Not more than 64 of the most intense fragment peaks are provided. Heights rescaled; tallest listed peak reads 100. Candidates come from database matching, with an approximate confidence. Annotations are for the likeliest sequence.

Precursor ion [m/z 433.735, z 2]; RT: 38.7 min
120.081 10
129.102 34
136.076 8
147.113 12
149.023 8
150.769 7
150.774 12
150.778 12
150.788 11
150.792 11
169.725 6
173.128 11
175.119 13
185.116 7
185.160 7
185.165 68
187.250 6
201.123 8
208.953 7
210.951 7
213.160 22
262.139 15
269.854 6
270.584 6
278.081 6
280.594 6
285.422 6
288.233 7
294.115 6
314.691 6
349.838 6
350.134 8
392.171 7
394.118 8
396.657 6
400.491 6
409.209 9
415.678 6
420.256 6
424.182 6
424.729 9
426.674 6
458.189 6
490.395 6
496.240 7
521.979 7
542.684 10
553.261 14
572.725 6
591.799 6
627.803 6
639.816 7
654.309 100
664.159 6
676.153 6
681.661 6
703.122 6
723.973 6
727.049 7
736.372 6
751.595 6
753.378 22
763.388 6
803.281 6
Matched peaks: [(147.113, "y1"), (262.139, "y2"), (409.209, "y3"), (496.240, "y4"), (553.261, "y5"), (654.309, "y6"), (753.378, "y7"), (213.160, "b2"), (129.102, "y1-H2O"), (185.165, "a2"), (424.729, "p-H2O++"), (173.128, "VT-CO internal"), (201.123, "VT internal"), (350.134, "SFD internal"), (120.081, "immonium F")]
Best match: IVTGSFDK
Estimated confidence: confident
Also possible: none found
Modifications: none; Monoisotopic mass: 865.4545 Da; Explained intensity: 51%; Bond coverage: 7 of 7; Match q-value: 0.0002; Protein: Dynein assembly factor with WD repeat domains 1 (DAW1, Q3Y8L7); Position in protein: 152-159; Organism: Chlamydomonas reinhardtii; Neutral mass: 865.455 Da

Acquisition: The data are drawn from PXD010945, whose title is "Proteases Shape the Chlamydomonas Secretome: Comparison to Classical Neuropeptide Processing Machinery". Species sampled: Chlamydomonas reinhardtii. Conditions of this sample: material: soluble secretome of mating gametes; extract: SDS-PAGE gel slice, tryptic digest. Proteins were subjected to digestion with trypsin. Mass spectrometer used: Orbitrap Fusion.